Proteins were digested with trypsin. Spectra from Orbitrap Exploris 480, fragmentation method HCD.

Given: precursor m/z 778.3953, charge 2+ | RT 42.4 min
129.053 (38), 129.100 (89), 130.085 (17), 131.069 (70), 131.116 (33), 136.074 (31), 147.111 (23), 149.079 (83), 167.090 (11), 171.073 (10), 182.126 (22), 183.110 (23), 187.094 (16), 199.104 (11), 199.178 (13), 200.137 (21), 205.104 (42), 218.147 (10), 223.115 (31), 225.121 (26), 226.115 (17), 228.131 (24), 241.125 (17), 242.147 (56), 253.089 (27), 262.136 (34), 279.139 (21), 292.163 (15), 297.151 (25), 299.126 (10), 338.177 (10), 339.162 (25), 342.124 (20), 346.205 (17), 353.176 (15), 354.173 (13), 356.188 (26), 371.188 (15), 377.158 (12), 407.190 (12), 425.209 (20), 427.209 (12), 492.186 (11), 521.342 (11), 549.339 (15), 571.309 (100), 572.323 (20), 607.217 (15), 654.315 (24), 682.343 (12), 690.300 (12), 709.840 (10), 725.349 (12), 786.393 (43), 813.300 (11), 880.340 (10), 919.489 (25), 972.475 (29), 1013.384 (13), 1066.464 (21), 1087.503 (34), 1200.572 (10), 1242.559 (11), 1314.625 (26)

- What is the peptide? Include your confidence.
  LQNLDWSQPQQAK (very strong, 99%)

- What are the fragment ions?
  129.100 y1-H2O | 130.085 y1-NH3 | 147.111 y1 | 200.137 y2-H2O | 218.147 y2 | 225.121 b2-NH3 | 242.147 b2 | 338.177 b3-H2O | 339.162 b3-NH3 | 346.205 y3 | 354.173 int QPQ | 356.188 b3 | 425.209 int PQQA | 571.309 y5 | 682.343 y6-NH3 | 786.393 y7 | 972.475 y8 | 1087.503 y9 | 1314.625 y11

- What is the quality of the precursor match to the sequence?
  theoretical_mz=778.3968; error=-1.9 ppm.

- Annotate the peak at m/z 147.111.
  That's y1 at m/z 147.111, in other words the last residue (K), charge 1+.

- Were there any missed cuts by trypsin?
  No missed sites.

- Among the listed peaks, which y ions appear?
  y1, y2, y3, y5, y7, y8, y9 and y11.